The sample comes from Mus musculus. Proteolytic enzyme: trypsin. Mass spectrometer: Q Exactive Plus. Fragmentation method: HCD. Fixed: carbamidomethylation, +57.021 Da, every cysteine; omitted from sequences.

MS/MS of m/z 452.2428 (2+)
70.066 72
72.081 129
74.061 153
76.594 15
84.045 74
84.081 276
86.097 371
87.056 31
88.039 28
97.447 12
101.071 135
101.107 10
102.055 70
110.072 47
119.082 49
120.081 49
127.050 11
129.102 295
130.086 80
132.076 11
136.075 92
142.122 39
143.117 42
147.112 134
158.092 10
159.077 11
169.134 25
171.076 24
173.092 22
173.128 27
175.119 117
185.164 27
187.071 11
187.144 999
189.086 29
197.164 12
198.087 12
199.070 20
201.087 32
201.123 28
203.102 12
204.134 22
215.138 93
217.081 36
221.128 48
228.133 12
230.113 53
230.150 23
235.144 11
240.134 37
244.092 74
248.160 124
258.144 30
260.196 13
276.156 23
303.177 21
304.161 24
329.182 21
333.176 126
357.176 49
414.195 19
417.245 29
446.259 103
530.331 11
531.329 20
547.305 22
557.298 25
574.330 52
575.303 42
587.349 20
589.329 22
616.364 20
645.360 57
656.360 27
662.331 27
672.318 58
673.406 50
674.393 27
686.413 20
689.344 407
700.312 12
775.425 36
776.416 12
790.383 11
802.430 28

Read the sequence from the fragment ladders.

The precursor ion at m/z 452.2428 carries charge 2+, so its neutral mass is 902.471 Da.

For the y series, read from the C-terminus and start from water plus a proton (19.018):
y1 147.112: +128.094 = K
y2 276.156: +129.044 = E
y3 333.176: +57.020 = G
y4 446.259: +113.083 = L/I
y5 575.303: +129.044 = E
y6 689.344: +114.041 = N
y7 802.430: +113.086 = L/I
From the last y ion to the intact peptide (MH+): 101.05 = T

b ladder (N-terminus first), start = proton (1.007):
b2 215.138: +214.131 = perhaps L/I + T (order unknown)
b3 329.182: +114.044 = N

Match = TINELGEK, mass (calc.) = 902.471 Da. The masses do not tell L from I, so that choice is not read from the ladders.

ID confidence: secure
Annotated peaks:
74.061: a1
84.045: immonium E-H2O
84.081: immonium K-NH3
86.097: immonium L/I
87.056: immonium N
101.107: immonium K
102.055: immonium E
129.102: y1-H2O
130.086: y1-NH3
147.112: y1
159.077: int. GE-CO
187.071: int. GE
187.144: a2
215.138: b2
228.133: int. IN
244.092: int. NE
258.144: y2-H2O
276.156: y2
329.182: b3
333.176: y3
357.176: int. INE
414.195: int. NELG
446.259: y4
575.303: y5
672.318: y6-NH3
689.344: y6
802.430: y7